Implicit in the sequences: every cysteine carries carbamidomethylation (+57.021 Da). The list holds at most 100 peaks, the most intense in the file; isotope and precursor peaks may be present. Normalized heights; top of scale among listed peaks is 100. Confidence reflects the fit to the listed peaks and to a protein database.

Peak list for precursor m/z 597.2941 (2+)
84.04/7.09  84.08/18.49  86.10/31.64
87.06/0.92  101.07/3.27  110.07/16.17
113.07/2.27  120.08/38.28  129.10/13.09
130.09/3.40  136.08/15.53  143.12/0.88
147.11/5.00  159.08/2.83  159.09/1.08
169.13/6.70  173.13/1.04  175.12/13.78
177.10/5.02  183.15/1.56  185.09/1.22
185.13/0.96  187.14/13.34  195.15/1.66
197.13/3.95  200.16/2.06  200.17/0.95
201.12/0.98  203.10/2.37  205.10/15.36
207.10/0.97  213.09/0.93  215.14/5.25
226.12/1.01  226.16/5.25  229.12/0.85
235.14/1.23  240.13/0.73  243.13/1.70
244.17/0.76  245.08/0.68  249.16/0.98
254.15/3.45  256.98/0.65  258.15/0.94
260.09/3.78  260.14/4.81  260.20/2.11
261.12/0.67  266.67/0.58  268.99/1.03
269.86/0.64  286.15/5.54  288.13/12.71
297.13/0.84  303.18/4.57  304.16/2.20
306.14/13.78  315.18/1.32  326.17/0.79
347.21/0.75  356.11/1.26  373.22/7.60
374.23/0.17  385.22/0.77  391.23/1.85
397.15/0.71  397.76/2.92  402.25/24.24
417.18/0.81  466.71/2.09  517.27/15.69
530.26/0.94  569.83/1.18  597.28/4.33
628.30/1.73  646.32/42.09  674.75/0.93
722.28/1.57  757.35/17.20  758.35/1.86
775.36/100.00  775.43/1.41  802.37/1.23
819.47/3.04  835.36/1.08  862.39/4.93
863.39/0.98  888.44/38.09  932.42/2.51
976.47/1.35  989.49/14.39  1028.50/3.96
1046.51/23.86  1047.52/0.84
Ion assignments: 175.12 [y1] | 303.18 [y2] | 402.25 [y3] | 517.27 [y4] | 646.32 [y5] | 775.36 [y6] | 888.44 [y7] | 989.49 [y8] | 1046.51 [y9] | 205.10 [b2] | 306.14 [b3] | 286.15 [y2-NH3] | 385.22 [y3-NH3] | 628.30 [y5-H2O] | 757.35 [y6-H2O] | 1028.50 [y9-H2O] | 288.13 [b3-H2O] | 530.26 [b5-H2O] | 177.10 [a2] | 159.08 [internal-GT] | 187.14 [internal-TI-CO] | 197.13 [internal-TI-H2O] | 215.14 [internal-TI] | 243.13 [internal-IE] | 245.08 [internal-ED] | 84.04 [immonium E-H2O] | 86.10 [immonium L/I] | 101.07 [immonium Q] | 120.08 [immonium F] | 758.35 [y6-H2O M+1] | 1047.52 [y9 M+1]
Match: FGTIEEDVQR [confident, 99%]
Calculated monoisotopic mass: 1192.5724 Da; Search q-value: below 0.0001; Measured neutral mass: 1192.574 Da; Residues whose order the peaks leave open: none

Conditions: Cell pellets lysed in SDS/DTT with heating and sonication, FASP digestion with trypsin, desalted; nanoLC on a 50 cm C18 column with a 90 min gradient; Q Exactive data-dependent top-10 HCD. The sample: organism: Treponema phagedenis; material: cell pellet. Proteins were cut into peptides with trypsin. Instrument for these spectra: Q Exactive.